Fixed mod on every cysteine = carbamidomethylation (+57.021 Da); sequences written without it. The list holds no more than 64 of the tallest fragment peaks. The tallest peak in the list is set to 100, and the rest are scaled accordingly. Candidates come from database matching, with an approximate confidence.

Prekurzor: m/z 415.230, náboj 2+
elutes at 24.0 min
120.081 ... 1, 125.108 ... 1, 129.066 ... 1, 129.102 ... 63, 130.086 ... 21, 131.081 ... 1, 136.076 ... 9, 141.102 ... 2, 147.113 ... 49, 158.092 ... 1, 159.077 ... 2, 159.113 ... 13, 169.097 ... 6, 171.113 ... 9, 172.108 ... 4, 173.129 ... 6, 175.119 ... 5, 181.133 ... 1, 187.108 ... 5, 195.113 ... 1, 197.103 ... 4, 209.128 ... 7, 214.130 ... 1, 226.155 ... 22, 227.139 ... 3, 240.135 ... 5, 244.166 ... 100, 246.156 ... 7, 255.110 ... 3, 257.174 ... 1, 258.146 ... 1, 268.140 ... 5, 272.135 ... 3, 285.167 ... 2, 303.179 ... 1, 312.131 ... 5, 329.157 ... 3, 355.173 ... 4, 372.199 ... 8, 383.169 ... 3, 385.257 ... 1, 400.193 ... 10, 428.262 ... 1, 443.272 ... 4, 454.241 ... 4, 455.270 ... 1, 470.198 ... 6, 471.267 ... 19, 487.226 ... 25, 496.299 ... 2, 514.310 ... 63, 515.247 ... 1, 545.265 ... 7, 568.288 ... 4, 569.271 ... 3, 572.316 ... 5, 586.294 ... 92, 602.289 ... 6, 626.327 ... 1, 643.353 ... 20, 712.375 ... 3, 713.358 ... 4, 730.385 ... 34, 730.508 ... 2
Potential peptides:
1. VSAGRDPK - near certain, 99%
Formula: C34H60N12O12
Explained intensity: 72%
Backbone bonds with an ion: 6 of 7
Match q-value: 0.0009
From protein: Tyrosine phenol-lyase (tpl, Q73NN4)
Position in protein: 387-394
Observed mass: 828.445 Da
Order not shown by the fragments: G4-R5
Assignments:
* 244.166 = y2
* 586.294 = b6
* 129.102 = y1-H2O
* 147.113 = y1
* 730.385 = y7
* 226.155 = y2-H2O
* 130.086 = y1-NH3
* 643.353 = y6
* 471.267 = b5
* 159.113 = a2
* 400.193 = internal AGRD
* 372.199 = internal SAGR
* 169.097 = b2-H2O
* 187.108 = b2
* 240.135 = b3-H2O
* 572.316 = y5
* 443.272 = a5
* 454.241 = b5-NH3
* 713.358 = y7-NH3
* 568.288 = b6-H2O
* 227.139 = y2-NH3
* 712.375 = y7-H2O
* 569.271 = b6-NH3
* 329.157 = internal GRD
* 272.135 = internal RD
* 159.077 = internal SA
* 285.167 = internal AGR
* 626.327 = y6-NH3
* 129.066 = internal AG
* 214.130 = internal GR
* 258.146 = b3
* 131.081 = internal SA-CO

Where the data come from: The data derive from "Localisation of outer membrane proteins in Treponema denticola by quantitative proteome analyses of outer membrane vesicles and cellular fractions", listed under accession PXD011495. Taxonomy: Treponema denticola ATCC 35405. Sample details: strain: ATCC 35405. The peptides result from digestion with trypsin. The mass spectrometer was Q Exactive.